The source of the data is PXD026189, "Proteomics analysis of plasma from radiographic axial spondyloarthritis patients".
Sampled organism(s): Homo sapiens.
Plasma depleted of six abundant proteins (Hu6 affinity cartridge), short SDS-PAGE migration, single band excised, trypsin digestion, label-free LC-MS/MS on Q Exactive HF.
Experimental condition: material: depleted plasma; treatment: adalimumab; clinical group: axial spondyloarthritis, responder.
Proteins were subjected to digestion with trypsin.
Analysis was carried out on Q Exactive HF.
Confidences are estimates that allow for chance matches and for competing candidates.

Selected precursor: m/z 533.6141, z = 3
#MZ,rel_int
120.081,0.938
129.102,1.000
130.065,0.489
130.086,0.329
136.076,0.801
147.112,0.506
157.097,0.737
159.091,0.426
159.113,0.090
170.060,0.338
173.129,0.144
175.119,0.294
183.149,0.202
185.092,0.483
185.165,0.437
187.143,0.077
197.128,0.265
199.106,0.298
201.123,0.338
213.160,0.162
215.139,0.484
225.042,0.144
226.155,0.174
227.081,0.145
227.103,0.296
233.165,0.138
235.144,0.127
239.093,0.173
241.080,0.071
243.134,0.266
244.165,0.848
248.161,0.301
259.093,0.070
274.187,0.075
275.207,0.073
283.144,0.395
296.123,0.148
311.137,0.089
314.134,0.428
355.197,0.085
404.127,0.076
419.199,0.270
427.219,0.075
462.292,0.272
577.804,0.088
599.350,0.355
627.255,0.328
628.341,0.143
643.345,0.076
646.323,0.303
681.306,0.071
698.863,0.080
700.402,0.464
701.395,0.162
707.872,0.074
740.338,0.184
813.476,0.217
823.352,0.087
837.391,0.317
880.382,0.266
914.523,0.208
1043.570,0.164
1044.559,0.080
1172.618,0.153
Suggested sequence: SPELEETLTHTITK
Match probability: 0.99
Modifications: none; Theoretical neutral mass: 1597.8199 Da; Mass error: +0.3 ppm; Intensity explained: 35%; Backbone bonds with an ion: 11 of 13; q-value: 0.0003; Taxon: Homo sapiens; Measured neutral mass: 1597.820 Da; Termini: one end was not made by the enzyme
Marked peaks:
m/z 129.102: y1-H2O
m/z 130.086: y1-NH3
m/z 147.112: y1
m/z 157.097: a2
m/z 185.092: b2
m/z 248.161: y2
m/z 296.123: b3-H2O
m/z 314.134: b3
m/z 427.219: b4
m/z 462.292: y4
m/z 577.804: y10-H2O++
m/z 599.350: y5
m/z 643.345: y11++
m/z 698.863: y12-H2O++
m/z 700.402: y6
m/z 707.872: y12++
m/z 813.476: y7
m/z 914.523: y8
m/z 1043.570: y9
m/z 1172.618: y10